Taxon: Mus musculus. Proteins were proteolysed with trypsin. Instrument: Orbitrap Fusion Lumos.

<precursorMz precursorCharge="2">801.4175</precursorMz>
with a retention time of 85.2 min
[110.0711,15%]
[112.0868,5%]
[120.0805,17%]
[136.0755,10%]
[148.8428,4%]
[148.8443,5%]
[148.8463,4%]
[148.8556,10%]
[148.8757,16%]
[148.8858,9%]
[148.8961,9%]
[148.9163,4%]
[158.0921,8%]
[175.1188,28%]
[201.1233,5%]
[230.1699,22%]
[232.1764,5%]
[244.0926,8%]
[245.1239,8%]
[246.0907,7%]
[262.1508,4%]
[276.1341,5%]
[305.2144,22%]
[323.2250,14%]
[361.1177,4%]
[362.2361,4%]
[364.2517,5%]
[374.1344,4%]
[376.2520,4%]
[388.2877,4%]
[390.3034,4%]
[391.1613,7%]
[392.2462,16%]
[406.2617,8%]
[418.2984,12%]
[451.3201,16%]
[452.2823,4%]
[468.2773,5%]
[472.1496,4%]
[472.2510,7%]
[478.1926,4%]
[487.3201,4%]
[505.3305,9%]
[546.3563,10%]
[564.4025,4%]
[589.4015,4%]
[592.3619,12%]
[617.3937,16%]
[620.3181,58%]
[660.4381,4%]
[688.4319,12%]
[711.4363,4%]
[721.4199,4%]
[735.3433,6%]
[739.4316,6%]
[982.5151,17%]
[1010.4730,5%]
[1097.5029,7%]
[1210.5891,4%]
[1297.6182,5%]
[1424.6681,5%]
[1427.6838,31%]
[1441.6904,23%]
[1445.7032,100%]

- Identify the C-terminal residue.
  Arginine, symbol R.

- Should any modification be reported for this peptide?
  Yes, it is modified: a TMTpro tag on the N-terminus.

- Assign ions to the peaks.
  175.1188 -> y1; 262.1508 -> y2; 620.3181 -> y5; 735.3433 -> y6; 1010.4730 -> y8; 1097.5029 -> y9; 1210.5891 -> y10; 392.2462 -> b1; 505.3305 -> b2; 592.3619 -> b3; 739.4316 -> b4; 982.5151 -> b6; 158.0921 -> y1-NH3; 245.1239 -> y2-NH3; 472.2510 -> y4-NH3; 487.3201 -> b2-H2O; 721.4199 -> b4-H2O; 364.2517 -> a1; 711.4363 -> a4; 361.1177 -> internal DMN; 391.1613 -> internal FQD; 478.1926 -> internal SFQD; 112.0868 -> imm R-NH3; 120.0805 -> imm F; 305.2144 -> cleaved tag

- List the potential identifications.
  (tmtpro)-SLSFQDMNLSR [99%]

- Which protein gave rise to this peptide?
  Probable ATP-dependent RNA helicase DDX27 (Ddx27, Q921N6), residues 183 to 193.

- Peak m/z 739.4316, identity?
  The signal at m/z 739.4316 corresponds to b4, namely the first 4 residues (SLSF), charge 1+.

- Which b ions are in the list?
  b1, b2, b3, b4 and b6.